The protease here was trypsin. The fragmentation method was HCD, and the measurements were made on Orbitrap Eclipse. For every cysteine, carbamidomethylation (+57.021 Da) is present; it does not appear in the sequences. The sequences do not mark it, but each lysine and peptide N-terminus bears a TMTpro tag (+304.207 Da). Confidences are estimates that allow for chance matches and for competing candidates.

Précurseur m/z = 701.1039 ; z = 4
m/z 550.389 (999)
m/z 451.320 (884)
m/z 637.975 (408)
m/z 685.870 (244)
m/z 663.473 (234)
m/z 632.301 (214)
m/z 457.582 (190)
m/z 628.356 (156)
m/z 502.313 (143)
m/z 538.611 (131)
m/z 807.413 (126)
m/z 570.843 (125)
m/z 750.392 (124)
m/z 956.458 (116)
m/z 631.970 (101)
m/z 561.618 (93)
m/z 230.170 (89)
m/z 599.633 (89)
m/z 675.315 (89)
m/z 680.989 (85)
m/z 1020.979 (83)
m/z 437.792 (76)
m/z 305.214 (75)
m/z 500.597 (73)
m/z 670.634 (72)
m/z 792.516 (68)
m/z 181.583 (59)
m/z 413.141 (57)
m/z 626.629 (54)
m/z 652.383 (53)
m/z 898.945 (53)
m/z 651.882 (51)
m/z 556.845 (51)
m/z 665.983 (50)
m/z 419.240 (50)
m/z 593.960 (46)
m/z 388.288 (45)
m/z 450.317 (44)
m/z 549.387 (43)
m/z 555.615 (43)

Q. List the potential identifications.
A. KHEHDDENS[Phospho]NDEIVK
Estimated probability: 0.99

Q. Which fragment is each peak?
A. 451.32 [y1] | 550.39 [y2] | 663.47 [y3] | 792.52 [y4] | 437.79 [b2++] | 502.31 [b3++] | 570.84 [b4++] | 628.36 [b5++] | 419.24 [b5+++] | 685.87 [b6++] | 457.58 [b6+++] | 750.39 [b7++] | 500.60 [b7+++] | 807.41 [b8++] | 538.61 [b8+++] | 670.63 [b11+++] | 898.95 [b10-H3PO4++] | 956.46 [b11-H3PO4++] | 1020.98 [b12-H3PO4++] | 305.21 [whole tag]

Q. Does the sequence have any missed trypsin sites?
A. 1 (after K1).

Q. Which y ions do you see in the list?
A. y1, y2, y3 and y4.